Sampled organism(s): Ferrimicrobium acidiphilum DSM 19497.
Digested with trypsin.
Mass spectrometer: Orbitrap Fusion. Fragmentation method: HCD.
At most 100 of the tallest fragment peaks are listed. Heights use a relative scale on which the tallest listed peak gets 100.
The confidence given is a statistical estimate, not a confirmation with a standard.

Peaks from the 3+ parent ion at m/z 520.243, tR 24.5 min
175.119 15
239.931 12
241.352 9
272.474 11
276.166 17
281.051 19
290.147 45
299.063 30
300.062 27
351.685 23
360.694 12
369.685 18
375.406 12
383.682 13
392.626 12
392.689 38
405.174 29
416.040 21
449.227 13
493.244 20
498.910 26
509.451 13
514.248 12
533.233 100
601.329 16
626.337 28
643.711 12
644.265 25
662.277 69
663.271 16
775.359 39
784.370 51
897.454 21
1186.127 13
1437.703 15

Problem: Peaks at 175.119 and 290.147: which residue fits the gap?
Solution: The spacing comes out at 115.028. That corresponds to aspartate (D), residue mass 115.027.

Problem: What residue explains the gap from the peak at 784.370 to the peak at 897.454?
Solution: The peaks are 113.084 apart, matching leucine or isoleucine (L/I) with residue mass 113.084.

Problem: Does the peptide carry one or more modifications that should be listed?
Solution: Yes. Modification list: oxidation on M7.

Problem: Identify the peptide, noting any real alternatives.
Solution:
#1 LGHEVTM(ox)LEQDDR: 99%

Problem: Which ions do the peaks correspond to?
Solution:
mz,ion
175.119,y1
290.147,y2
383.682,b7-H2O^2
392.689,b7^2
405.174,y3
449.227,b8^2
498.910,precursor-CH4SO^3
533.233,y4
644.265,y5-H2O
662.277,y5
775.359,y6
784.370,b7
897.454,b8

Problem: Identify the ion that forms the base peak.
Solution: The ion y4 gives the peak at m/z 533.233; it corresponds to the last 4 residues (QDDR), charge 1+.